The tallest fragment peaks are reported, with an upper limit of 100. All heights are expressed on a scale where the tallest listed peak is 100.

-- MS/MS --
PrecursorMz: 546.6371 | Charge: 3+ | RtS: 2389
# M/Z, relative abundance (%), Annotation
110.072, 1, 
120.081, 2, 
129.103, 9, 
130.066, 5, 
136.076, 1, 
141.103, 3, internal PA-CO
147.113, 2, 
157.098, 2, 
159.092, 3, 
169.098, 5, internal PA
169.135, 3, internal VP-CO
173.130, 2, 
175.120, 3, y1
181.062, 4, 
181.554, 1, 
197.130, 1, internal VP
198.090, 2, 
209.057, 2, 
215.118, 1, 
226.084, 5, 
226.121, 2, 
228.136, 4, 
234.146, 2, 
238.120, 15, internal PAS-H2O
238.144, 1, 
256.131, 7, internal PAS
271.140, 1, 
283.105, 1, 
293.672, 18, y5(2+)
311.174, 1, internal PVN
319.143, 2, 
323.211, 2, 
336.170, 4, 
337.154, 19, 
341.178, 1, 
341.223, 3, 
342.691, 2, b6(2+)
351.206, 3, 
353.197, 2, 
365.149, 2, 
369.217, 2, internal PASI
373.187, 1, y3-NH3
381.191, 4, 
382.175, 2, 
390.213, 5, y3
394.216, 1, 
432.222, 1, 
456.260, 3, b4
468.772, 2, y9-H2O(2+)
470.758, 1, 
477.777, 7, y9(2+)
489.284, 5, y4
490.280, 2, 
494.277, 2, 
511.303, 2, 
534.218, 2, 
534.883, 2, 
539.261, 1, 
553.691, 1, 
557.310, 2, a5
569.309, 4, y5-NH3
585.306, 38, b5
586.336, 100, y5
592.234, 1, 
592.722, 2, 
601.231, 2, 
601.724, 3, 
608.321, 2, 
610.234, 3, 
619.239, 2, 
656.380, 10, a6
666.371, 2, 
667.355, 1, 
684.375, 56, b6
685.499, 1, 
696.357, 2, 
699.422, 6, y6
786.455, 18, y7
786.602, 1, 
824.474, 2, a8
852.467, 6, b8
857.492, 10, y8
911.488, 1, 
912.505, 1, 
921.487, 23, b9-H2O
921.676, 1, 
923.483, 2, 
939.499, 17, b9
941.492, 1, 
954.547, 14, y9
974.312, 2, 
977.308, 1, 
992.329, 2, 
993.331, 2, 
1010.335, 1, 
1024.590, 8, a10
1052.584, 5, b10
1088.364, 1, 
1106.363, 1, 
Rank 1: RDLAEVPASIPVNTR
Probability correct: 99%
Elemental formula: C70H120N22O23
Calculated mass: 1636.8897 Da
Precursor error: -0.1 ppm
Explained intensity: 73%
Backbone bonds with an ion: 10 of 14
Organism: Homo sapiens

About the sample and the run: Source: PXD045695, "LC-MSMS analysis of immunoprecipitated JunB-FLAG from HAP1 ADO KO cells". The origin of the sample is Homo sapiens. Recorded for this sample: strain: HAP1; material: cells; genotype: ADO knockout, transfected with JUNB-FLAG plasmid; health: chronic myelogenous leukemia derived cell line; treatment: non-targeting control siRNA; dose: 25 nM siRNA; medium: IMDM; extract: JUNB-FLAG immunoprecipitation (Flag-Trap), Arg-C digest. Note that the data were acquired on Orbitrap Eclipse with HCD fragmentation.